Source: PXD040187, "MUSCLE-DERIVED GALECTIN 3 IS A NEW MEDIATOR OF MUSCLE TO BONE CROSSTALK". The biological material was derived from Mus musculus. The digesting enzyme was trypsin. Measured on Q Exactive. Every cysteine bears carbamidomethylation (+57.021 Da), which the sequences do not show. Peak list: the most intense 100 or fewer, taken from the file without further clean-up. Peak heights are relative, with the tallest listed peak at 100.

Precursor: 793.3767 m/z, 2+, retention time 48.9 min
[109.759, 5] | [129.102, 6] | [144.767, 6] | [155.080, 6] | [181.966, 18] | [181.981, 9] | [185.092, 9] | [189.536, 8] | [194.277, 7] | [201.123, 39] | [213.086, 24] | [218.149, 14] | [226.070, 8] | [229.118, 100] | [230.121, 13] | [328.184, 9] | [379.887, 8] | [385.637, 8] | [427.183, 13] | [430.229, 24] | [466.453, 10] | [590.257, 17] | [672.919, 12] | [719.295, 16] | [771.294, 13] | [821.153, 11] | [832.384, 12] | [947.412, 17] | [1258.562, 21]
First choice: VEVPDVDLECPDAK
ID confidence: near certain, 99%
Modifications: only the fixed ones | Theoretical neutral mass: 1584.7341 Da | Mass error: +3.0 ppm | Matched intensity: 72% | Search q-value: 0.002 | Protein's organism: Mus musculus | Observed mass: 1584.739 Da | Peptide ends: one end was not made by the enzyme | Order not shown by the fragments: V1-E2, P4-V6, P11-D12, A13-K14
Ions assigned:
ion	m/z
b2	229.118
a2	201.123
y4	430.229
int(PD)	213.086
y11	1258.562
y5	590.257
y8	947.412
y6	719.295
y2	218.149
b2 iso1	230.121
int(PDVD)	427.183
y7	832.384
b3	328.184
int(PD-CO)	185.092
y1-H2O	129.102